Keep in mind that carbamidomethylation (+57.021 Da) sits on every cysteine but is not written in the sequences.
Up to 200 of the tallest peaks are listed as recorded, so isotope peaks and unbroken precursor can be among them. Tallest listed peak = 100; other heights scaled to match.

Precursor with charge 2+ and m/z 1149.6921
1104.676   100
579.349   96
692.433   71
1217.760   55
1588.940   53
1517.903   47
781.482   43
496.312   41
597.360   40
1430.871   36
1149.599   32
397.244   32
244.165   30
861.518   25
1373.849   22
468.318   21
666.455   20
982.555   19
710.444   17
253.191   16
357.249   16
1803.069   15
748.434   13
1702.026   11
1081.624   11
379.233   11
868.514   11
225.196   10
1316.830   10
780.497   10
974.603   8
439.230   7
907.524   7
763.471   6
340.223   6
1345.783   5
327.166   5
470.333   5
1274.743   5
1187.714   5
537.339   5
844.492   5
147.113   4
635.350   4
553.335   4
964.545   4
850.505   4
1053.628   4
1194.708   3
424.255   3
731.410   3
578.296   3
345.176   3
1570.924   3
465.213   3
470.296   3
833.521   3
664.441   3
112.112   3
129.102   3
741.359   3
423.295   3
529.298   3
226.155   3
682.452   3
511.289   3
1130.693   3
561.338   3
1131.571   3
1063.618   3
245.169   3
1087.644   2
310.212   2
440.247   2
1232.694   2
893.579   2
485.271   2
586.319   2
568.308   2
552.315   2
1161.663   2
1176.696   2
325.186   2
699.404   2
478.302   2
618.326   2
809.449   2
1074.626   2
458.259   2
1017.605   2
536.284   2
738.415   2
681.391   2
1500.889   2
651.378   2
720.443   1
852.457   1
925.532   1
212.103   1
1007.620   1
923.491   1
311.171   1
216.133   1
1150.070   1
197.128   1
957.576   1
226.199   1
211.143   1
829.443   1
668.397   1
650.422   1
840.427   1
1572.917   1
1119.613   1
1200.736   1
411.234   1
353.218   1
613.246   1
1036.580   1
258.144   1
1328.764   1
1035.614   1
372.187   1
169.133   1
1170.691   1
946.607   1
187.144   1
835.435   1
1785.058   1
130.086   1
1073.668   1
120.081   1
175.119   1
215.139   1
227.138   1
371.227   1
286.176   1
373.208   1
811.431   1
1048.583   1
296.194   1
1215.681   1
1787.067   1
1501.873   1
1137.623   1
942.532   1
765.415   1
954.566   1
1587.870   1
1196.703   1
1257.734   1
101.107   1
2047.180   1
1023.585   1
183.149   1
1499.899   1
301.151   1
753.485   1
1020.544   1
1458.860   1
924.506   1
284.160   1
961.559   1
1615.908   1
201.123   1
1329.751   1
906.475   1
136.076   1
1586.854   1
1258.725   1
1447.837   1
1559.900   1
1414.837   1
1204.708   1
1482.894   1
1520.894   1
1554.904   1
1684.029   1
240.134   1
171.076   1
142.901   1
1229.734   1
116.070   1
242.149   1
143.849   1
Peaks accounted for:
147.113	y1 +K
244.165	y2 +P
357.249	y3 +L
470.333	y4 +L
666.455	y6 +PV
780.497	y7 +N
893.579	y8 +I
1007.620	y9 +N
1104.676	y10 +P
1217.760	y11 +L
1316.830	y12 +V
1373.849	y13 +G
1430.871	y14 +G
1517.903	y15 +S
1588.940	y16 +A
1702.026	y17 +I
1803.069	y18 +T
253.191	b2 +[Delta:H(2)C(2)]-LL
340.223	b3 +S
397.244	b4 +G
496.312	b5 +V
597.360	b6 +T
710.444	b7 +I
781.482	b8 +A
868.514	b9 +S
925.532	b10 +G
982.555	b11 +G
1081.624	b12 +V
1194.708	b13 +L
129.102	y1-H2O
130.086	y1-NH3
226.155	y2-H2O
227.138	y2-NH3
1087.644	y10-NH3
1200.736	y11-NH3
1499.899	y15-H2O
1570.924	y16-H2O
1785.058	y18-H2O
379.233	b4-H2O
478.302	b5-H2O
579.349	b6-H2O
692.433	b7-H2O
763.471	b8-H2O
850.505	b9-H2O
907.524	b10-H2O
964.545	b11-H2O
1063.618	b12-H2O
1176.696	b13-H2O
1500.889	b16-H2O
1501.873	b16-NH3
1615.908	b17-NH3
112.112	a1
225.196	a2
468.318	a5
682.452	a7
753.485	a8
954.566	a11
1053.628	a12
169.133	PV-CO internal
183.149	LP-CO internal
187.144	TI-CO internal
197.128	PV internal
201.123	LS internal
211.143	LP internal
212.103	PN internal
215.139	TI internal
240.134	LSG-H2O internal
258.144	LSG internal
286.176	TIA internal
301.151	SGGV internal
310.212	VLP internal
311.171	NPV internal
325.186	LPN internal
345.176	SGVT internal
371.227	GVTI internal
373.208	TIAS internal
423.295	PVLL internal
424.255	VLPN internal
439.230	PNIN internal
536.284	PNINP internal
635.350	PNINPV internal
101.107	immonium K
226.199	a2 13C
245.169	y2 13C
Proposed sequence: [Delta:H(2)C(2)]-LLSGVTIASGGVLPNINPVLLPK
Conf.: highly likely, 90%
Alternatives: none close
Modifications: an acetaldehyde adduct on the N-terminus
Error: -1.1 ppm
Share of listed intensity explained: 82%
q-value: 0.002
Neutral mass: 2297.370 Da

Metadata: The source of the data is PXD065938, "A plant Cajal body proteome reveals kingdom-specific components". Sample: Nicotiana benthamiana. The sample: material: leaf nuclear fractions and isolated Cajal bodies; extract: fluorescence-activated sorted nuclei and particles, crosslink reversed; method: label-free, Orbitrap Exploris 480, top20 HCD; pooled peak list. Peptides were generated by digestion with trypsin. Fragment peaks have been charge-reduced to 1+ wherever their charge could be determined.